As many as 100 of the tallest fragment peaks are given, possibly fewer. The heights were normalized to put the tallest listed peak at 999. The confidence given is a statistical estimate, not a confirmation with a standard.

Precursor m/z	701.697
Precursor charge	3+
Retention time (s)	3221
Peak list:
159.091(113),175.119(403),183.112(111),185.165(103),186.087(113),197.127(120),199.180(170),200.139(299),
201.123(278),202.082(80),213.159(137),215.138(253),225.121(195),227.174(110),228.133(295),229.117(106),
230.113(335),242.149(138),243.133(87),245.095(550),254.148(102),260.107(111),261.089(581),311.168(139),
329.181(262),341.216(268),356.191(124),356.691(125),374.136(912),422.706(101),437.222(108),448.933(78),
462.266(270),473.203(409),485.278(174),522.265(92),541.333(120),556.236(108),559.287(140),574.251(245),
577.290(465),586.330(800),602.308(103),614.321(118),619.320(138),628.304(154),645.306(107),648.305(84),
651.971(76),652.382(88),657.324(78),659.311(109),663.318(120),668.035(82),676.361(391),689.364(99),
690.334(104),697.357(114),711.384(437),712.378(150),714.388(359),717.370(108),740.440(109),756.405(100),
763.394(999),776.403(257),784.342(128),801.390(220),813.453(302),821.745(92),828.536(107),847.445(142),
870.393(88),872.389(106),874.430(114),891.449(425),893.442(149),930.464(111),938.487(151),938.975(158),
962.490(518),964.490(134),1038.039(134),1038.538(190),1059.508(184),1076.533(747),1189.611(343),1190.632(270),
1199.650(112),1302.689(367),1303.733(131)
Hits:
1. [Acetyl]-AMEVTQVLLNAQSVDSTVR (0.99)
Molecular formula: C88H151N25O32S | Calculated mass: 2102.0678 Da | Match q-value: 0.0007 | Order not shown by the fragments: A1-M2, Q6-V7, S16-V18
Peaks accounted for:
m/z 175.12: y1+
m/z 183.11: int(VT-H2O)
m/z 185.17: int(VL-CO)
m/z 186.09: int(NA)
m/z 199.18: int(LL-CO)
m/z 200.14: int(QV-CO)
m/z 201.12: int(VT)
m/z 213.16: int(VL)
m/z 227.17: int(LL)
m/z 228.13: int(QV)
m/z 229.12: int(EV)
m/z 230.11: int(TQ)
m/z 245.10: b2+
m/z 261.09: int(ME)
m/z 311.17: int(VTQ-H2O)
m/z 329.18: int(VTQ)
m/z 341.22: int(QVL)
m/z 374.14: b3+
m/z 437.22: y8-H2O++
m/z 462.27: y4+
m/z 473.20: b4+
m/z 556.24: b5-H2O+
m/z 559.29: y5-H2O+
m/z 574.25: b5+
m/z 577.29: y5+
m/z 676.36: y6+
m/z 756.41: y14-H2O++
m/z 763.39: y7+
m/z 784.34: b7-NH3+
m/z 801.39: b7+
m/z 874.43: y8-NH3+
m/z 891.45: y8+
m/z 962.49: y9+
m/z 1059.51: y10-NH3+
m/z 1076.53: y10+
m/z 1189.61: y11+
m/z 1302.69: y12+

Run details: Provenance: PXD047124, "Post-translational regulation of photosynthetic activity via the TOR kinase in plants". Species: Nicotiana benthamiana. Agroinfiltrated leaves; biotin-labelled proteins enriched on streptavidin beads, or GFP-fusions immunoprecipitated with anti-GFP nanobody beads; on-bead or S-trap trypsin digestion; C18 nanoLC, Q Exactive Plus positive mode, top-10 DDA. Conditions of this sample: material: leaf; treatment: AZD-8055 (TOR inhibitor); dose: 10 µM. The proteins had been digested by trypsin. Fragmentation | HCD.